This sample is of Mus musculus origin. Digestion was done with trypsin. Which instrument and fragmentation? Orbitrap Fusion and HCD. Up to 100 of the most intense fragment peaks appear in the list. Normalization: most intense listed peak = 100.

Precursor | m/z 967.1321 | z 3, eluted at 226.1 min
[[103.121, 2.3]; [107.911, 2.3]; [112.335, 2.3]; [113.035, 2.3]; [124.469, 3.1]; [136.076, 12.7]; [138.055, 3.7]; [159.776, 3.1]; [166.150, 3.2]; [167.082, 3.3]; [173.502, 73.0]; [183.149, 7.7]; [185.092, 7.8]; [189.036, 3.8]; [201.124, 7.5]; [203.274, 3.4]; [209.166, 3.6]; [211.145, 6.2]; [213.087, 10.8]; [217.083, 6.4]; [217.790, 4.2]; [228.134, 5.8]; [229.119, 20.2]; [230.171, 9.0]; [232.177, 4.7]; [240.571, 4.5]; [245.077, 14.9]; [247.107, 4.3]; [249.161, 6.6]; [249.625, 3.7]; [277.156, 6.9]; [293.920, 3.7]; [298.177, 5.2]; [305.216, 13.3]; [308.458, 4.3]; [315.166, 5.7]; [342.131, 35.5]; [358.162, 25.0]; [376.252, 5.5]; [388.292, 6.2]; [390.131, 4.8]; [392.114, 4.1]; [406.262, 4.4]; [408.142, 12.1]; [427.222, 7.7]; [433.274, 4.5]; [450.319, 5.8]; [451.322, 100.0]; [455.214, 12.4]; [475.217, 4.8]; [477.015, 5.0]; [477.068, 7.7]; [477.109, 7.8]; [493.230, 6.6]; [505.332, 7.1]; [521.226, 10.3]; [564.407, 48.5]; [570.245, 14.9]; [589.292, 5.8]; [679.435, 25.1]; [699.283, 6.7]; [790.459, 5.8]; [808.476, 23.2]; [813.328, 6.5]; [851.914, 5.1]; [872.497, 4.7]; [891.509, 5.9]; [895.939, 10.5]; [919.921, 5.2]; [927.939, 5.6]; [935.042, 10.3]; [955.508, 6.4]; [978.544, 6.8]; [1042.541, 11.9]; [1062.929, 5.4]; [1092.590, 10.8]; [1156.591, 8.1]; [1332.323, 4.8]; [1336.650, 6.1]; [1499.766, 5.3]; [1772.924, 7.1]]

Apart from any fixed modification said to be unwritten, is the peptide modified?
Affirmative: oxidation on M18 and a TMTpro tag on K22.

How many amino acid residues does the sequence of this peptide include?
22 residues long.

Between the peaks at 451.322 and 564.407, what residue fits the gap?
It works out to 113.085, which fits leucine or isoleucine (L/I) (residue mass 113.084).

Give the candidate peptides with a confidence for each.
1. LDEYLNSPLPDEIDENSM[Oxidation]EDIK[TMTpro] | almost certain

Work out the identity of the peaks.
136.076  immonium Y
201.124  a2
229.119  b2
298.177  internal-SPL
305.216  intact tag
315.166  internal-LNS
342.131  internal-PDE
358.162  b3
390.131  internal-DEY-H2O
392.114  internal-M[Oxidation]ED
408.142  internal-DEY
451.322  y1
455.214  internal-LPDE
493.230  a4
521.226  b4
564.407  y2
570.245  internal-PDEID
679.435  y3
699.283  internal-PDEIDE
790.459  y4-H2O
808.476  y4
891.509  y5-CH4SO
895.939  y13-CH4SO^2
927.939  y13^2
955.508  y5
978.544  y6-CH4SO
1042.541  y6
1092.590  y7-CH4SO
1156.591  y7

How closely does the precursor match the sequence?
The computed m/z is 967.1290; the error is therefore +3.2 ppm.

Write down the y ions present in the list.
y1, y2, y3, y4, y5, y6, y7 and y13.

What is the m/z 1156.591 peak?
That peak, m/z 1156.591, is y7: the last 7 residues (NSMEDIK), charge 1+.

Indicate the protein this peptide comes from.
Chloride intracellular channel protein 4 (Clic4, Q9QYB1), residues 151 to 172.